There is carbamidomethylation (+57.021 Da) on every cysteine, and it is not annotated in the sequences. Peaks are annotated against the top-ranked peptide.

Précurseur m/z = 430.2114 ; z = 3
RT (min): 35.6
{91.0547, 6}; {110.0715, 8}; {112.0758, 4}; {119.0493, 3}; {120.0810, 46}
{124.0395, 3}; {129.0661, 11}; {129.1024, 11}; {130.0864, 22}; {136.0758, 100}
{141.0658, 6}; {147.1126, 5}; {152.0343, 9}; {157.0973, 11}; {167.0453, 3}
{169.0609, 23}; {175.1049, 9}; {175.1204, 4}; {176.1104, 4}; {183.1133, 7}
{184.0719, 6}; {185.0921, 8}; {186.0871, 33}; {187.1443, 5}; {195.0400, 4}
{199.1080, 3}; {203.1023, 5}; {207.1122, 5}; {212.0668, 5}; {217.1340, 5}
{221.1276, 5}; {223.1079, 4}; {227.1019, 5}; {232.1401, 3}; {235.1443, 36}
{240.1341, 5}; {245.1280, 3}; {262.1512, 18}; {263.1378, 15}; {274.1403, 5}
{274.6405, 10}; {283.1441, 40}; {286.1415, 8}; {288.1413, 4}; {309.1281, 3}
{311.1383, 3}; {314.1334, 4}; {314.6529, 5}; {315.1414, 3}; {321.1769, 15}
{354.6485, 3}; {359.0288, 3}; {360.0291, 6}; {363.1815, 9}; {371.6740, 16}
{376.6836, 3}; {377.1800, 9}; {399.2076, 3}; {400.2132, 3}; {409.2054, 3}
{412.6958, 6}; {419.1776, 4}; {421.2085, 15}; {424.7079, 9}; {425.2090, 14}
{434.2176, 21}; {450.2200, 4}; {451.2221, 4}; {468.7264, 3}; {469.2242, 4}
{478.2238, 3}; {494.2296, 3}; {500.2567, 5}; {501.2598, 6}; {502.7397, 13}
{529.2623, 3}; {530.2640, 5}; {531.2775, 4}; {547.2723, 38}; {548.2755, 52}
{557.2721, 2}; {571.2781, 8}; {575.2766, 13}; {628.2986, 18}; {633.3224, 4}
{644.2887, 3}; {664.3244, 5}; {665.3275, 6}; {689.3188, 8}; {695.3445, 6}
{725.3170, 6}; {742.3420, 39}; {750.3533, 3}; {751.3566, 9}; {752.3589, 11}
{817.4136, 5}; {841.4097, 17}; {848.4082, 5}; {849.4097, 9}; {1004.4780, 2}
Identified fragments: 175.12 [y1 +R], 232.14 [y2 +G], 363.18 [y3 +M], 434.22 [y4 +A], 571.28 [y5 +H], 286.14 [y5++], 628.30 [y6 +G], 314.65 [y6++], 742.34 [y7 +N], 371.67 [y7++], 841.41 [y8 +V], 421.21 [y8++], 1004.48 [y9 +Y], 502.74 [y9++], 186.09 [b2 +GQ], 725.32 [y7-NH3], 412.70 [y8-NH3++], 494.23 [y9-NH3++], 169.06 [b2-NH3], 530.26 [b5-NH3], 309.13 [int NGH], 110.07 [H immonium], 136.08 [Y immonium]
Hits:
1. GQVYVNGHAMGR | 99%
Mods: none | Mass error: -1.4 ppm | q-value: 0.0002 | Measured neutral mass: 1287.612 Da | Order not shown by the fragments: G1-Q2
Likely also present: NNPFKNPTDSR (3+, m/z 430.55): 262.15 [y2], 377.18 [y3], 478.22 [y4], 575.28 [y5], 689.32 [y6], 817.41 [y7]

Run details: The specimen is from Segatella baroniae B14. Conditions of this sample: strain: B14; material: cells; medium: M2-B. The proteins had been digested by trypsin. Measured on Q Exactive HF (HCD).